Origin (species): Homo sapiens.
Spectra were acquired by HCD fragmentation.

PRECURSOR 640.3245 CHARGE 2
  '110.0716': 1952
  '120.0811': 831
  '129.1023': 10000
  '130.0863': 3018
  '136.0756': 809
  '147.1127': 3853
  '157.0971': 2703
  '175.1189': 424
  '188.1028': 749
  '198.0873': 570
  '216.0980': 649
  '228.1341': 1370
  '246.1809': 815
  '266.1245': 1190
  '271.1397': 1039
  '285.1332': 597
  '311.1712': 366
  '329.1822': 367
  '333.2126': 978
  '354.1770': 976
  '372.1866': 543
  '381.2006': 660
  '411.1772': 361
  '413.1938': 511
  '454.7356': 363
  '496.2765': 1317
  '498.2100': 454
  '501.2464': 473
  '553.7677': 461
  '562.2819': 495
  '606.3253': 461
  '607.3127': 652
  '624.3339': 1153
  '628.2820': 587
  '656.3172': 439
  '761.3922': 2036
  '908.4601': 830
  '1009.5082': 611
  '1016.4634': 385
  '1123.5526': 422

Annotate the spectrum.
147.1127 [y1], 246.1809 [y2], 333.2126 [y3], 496.2765 [y4], 624.3339 [y5], 761.3922 [y6], 381.2006 [y6^2], 908.4601 [y7], 454.7356 [y7^2], 1009.5082 [y8], 1123.5526 [y9], 562.2819 [y9^2], 157.0971 [b1], 271.1397 [b2], 372.1866 [b3], 656.3172 [b5], 130.0863 [y1-NH3], 606.3253 [y5-H2O], 607.3127 [y5-NH3], 553.7677 [y9-NH3^2], 354.1770 [b3-H2O], 501.2464 [b4-H2O], 1016.4634 [b8-H2O], 129.1023 [a1], 188.1028 [int(NT-CO)], 198.0873 [int(NT-H2O)], 216.0980 [int(NT)], 266.1245 [int(HQ)], 285.1332 [int(FH)], 413.1938 [int(FHQ)], 110.0716 [imm H], 120.0811 [imm F], 136.0756 [imm Y]

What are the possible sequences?
#1 [Carbamyl]-INTFHQYSVK (prob. 0.99)

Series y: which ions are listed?
y1, y2, y3, y4, y5, y6, y7, y8 and y9.

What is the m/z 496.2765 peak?
m/z 496.2765 is assigned as y4, that is, the last 4 residues (YSVK), charge 1+.

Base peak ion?
Peak m/z 129.1023 -> a1: the first residue (I), charge 1+, minus CO.

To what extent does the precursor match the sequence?
The computed m/z is 640.3251; the error is therefore -1.0 ppm.